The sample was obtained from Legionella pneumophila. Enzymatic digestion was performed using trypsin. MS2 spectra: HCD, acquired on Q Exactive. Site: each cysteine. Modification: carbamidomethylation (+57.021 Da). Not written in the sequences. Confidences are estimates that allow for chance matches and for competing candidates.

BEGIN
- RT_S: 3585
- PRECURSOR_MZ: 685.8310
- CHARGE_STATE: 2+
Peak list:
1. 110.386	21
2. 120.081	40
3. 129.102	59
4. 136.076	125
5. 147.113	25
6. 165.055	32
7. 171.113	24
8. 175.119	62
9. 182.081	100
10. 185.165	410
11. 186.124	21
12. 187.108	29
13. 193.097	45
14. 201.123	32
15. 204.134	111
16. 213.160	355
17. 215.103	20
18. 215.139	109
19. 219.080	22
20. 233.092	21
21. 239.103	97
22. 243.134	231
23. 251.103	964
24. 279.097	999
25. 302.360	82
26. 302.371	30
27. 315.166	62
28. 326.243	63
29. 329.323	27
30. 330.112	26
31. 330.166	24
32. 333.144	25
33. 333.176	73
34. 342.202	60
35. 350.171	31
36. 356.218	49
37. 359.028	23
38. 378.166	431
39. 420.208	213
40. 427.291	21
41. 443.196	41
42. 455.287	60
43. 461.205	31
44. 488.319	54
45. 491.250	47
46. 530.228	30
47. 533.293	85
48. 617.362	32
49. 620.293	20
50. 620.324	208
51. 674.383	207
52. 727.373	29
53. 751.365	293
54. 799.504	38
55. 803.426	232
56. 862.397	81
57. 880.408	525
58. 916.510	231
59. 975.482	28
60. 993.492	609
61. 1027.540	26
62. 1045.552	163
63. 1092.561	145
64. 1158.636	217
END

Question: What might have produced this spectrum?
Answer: {"DYVIEMSLSEGK": "99%"}

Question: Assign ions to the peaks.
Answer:
- 279.097: b2+
- 251.103: a2+
- 993.492: y9+
- 880.408: y8+
- 378.166: b3+
- 751.365: y7+
- 243.134: int IE
- 420.208: y4+
- 620.324: y6+
- 1092.561: y10+
- 136.076: immonium Y
- 204.134: y2+
- 215.139: int IE-CO
- 533.293: y5+
- 862.397: y8-H2O+
- 333.176: y3+
- 315.166: y3-H2O+
- 342.202: int VIE
- 129.102: y1-H2O+
- 491.250: b4+
- 201.123: int SL
- 461.205: int IEMS
- 350.171: a3+
- 187.108: y2-NH3+
- 975.482: y9-H2O+
- 147.113: y1+
- 330.166: int LSE
- 219.080: int MS
- 186.124: y2-H2O+
- 620.293: b5+
Likely also present: LVLELEGETIVR [z=2] - y1+ 175.119, b2+ 213.160, b3+ 326.243, b4+ 455.287, y4+ 488.319, y5+ 617.362, y6+ 674.383, y7+ 803.426, y8+ 916.510, y9+ 1045.552, y10+ 1158.636